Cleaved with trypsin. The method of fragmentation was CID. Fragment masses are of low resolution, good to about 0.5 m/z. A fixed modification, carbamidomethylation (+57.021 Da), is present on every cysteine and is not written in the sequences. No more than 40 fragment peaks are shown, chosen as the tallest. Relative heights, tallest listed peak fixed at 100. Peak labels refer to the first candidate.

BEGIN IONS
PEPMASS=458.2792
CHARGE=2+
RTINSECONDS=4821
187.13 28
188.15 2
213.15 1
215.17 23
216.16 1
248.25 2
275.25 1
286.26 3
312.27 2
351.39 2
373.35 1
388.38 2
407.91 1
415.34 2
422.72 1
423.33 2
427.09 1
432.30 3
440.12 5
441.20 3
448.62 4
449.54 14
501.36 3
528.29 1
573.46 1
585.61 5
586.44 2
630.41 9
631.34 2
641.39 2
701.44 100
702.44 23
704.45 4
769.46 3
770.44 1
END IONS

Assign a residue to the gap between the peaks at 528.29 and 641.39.
Subtraction gives 113.10, which matches the residue mass of leucine or isoleucine (L/I) (113.08).

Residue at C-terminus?
That is lysine (K).

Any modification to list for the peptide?
Negative.

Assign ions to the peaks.
a2 = 187.13, b2 = 215.17, b3 = 286.26, y3 = 388.38, p-H2O(2+) = 449.54, y4 = 501.36, b5 = 528.29, y5 = 630.41, y5 iso1 = 631.34, b6 = 641.39, y6 = 701.44, y6 iso1 = 702.44, b7 = 769.46, b7 iso1 = 770.44

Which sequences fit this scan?
TLAELLQK, 0.99